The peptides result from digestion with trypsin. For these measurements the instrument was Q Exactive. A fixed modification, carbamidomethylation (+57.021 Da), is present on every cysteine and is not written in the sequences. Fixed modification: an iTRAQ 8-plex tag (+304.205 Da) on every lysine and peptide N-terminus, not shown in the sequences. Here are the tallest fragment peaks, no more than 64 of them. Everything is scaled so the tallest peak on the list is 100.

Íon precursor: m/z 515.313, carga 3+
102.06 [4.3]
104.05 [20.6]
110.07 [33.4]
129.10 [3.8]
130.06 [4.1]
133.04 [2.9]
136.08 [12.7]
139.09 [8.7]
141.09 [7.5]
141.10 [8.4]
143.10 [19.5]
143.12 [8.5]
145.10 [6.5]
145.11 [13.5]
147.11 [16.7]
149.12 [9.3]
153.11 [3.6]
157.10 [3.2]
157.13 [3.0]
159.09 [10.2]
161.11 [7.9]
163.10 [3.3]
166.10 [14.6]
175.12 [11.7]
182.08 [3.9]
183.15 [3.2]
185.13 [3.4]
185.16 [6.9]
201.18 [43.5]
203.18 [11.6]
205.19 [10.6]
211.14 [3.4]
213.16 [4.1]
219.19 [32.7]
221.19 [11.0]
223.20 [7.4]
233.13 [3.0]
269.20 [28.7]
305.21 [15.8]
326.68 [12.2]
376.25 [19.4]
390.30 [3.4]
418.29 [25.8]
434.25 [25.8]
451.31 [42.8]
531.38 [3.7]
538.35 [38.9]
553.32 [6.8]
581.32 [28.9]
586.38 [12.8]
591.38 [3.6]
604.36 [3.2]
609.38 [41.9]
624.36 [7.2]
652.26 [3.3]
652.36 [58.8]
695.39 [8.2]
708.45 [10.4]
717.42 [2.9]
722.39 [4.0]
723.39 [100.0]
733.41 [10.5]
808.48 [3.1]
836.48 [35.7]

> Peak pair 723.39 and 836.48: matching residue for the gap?
Here the gap is 113.09, a match for leucine or isoleucine (L/I) with its residue mass of 113.08.

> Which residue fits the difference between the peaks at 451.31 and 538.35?
The gap is 87.04, which matches serine (S), residue mass 87.03.

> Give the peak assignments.
m/z 451.31: y1 +K
m/z 538.35: y2 +S
m/z 609.38: y3 +A
m/z 708.45: y4 +V
m/z 434.25: b1 +Q[Deamidated]
m/z 581.32: b2 +F
m/z 652.36: b3 +A
m/z 723.39: b4 +A
m/z 836.48: b5 +L
m/z 591.38: y3-H2O
m/z 553.32: a2
m/z 624.36: a3
m/z 695.39: a4
m/z 808.48: a5
m/z 157.13: internal-AL-CO
m/z 185.13: internal-AL
m/z 185.16: internal-LV-CO
m/z 213.16: internal-LV
m/z 305.21: whole tag

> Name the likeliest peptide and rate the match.
Q[Deamidated]FAALVASK (0.99)

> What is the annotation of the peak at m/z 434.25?
Identity of m/z 434.25: b1 - the first residue (Q), charge 1+.

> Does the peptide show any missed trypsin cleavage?
Zero.